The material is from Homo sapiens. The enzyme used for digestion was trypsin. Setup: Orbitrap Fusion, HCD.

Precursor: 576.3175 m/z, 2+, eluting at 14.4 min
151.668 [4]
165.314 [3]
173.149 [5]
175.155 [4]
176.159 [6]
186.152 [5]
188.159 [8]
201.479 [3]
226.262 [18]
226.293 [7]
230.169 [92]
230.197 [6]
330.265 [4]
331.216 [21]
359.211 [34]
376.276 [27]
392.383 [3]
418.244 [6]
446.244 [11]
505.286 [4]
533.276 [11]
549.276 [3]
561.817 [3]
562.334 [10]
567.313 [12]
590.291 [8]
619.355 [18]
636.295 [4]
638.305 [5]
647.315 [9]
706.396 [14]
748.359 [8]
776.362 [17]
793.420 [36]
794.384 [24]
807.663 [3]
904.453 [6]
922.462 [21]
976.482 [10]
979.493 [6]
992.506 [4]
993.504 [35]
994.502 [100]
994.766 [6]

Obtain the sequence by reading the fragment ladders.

Precursor record: m/z 576.3175 | charge 2+ | neutral mass 1150.620 Da.

y series, reading in from the C-terminus, initial value water plus a proton (19.018):
y1 376.276: +357.258 = K(+229.16)
y3 562.334: +186.058 = a gap consistent with A + D, or E + G
y4 619.355: +57.021 = G
y5 706.396: +87.041 = S
y6 793.420: +87.024 = S
Gap between the last y ion and the whole peptide (MH+): 358.21 = E with the terminal +229.16

Take a proton (1.007) as the start and read the b series from the N-terminus:
b1 359.211: +358.204 = E with the terminal +229.16
b2 446.244: +87.033 = S
b3 533.276: +87.032 = S
b4 590.291: +57.015 = G
b5 647.315: +57.024 = G
b6 776.362: +129.047 = E
Last b ion to whole peptide (MH+, less water): 357.26 = K(+229.16)

Answer: the peptide is [+229.1629]-ESSGGEK[+229.1629], with calculated mass 1150.624 Da.

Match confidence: high, 99%
Marked peaks: 376.276 (y1), 562.334 (y3), 619.355 (y4), 706.396 (y5), 793.420 (y6), 359.211 (b1), 446.244 (b2), 533.276 (b3), 590.291 (b4), 647.315 (b5), 776.362 (b6), 331.216 (a1), 418.244 (a2), 505.286 (a3), 748.359 (a6), 567.313 (precursor-H2O++), 230.169 (tag ion)